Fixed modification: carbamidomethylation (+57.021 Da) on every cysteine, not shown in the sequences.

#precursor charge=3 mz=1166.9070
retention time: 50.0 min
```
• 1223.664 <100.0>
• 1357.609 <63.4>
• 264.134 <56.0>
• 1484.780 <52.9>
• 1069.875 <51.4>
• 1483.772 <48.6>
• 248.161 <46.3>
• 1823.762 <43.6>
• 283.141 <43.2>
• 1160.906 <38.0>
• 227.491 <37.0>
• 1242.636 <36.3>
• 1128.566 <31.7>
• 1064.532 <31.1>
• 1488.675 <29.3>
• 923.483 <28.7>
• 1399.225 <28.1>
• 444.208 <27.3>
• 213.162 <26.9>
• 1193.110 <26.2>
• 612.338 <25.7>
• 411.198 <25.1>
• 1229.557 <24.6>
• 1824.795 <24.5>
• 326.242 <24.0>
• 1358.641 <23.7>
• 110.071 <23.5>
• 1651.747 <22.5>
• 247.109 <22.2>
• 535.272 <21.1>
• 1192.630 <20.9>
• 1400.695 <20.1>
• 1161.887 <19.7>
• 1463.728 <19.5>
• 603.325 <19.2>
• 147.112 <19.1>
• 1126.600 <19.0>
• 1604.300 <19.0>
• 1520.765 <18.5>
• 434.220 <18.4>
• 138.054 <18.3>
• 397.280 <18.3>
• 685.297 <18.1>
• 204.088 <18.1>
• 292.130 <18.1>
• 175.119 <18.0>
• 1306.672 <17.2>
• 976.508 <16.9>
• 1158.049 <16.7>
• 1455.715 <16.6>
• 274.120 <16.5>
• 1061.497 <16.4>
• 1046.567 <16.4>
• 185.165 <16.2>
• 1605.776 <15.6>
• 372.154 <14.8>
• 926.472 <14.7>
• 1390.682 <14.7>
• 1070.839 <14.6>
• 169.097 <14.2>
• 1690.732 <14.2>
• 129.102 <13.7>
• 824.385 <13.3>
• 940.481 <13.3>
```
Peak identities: 147.11 [y1], 248.16 [y2], 434.22 [y4], 535.27 [y5], 1126.60 [y12], 1223.66 [y13], 612.34 [y13++], 1483.77 [y15], 940.48 [y19++], 1046.57 [y21++], 1192.63 [y23++], 1306.67 [y25++], 1399.23 [y27++], 1604.30 [y31++], 1069.88 [y31+++], 292.13 [b2], 1390.68 [b26++], 129.10 [y1-H2O], 603.33 [y13-H2O++], 274.12 [b2-H2O], 372.15 [b3-NH3], 685.30 [b6-NH3], 264.13 [a2], 1160.91 [precursor-H2O+++], 283.14 [int. PAN], 411.20 [int. PANQ], 110.07 [immonium H], 1484.78 [y15 M+1]
ID: QYPANQGQEVEYLVTGTHPYPPGPGVALTADTK (fairly high)
Mods: none | Molecular formula: C157H236N40O51 | Error: -3.2 ppm | Matched intensity: 49% | Bond coverage: 14 of 32 | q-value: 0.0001 | Observed mass: 3497.699 Da | Order taken from the database: Q1-Y2, P3-Q6, G7-Q8, E9-V10, E11-Y12, L13-V14, T15-H18, P19-Y20, P22-V26, A27-L28, A30-D31

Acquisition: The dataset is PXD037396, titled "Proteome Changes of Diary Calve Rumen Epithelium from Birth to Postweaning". In terms of species, the sample is from Bos taurus. The enzyme used for digestion was trypsin. The spectra come from Q Exactive HF, and fragmentation was by HCD.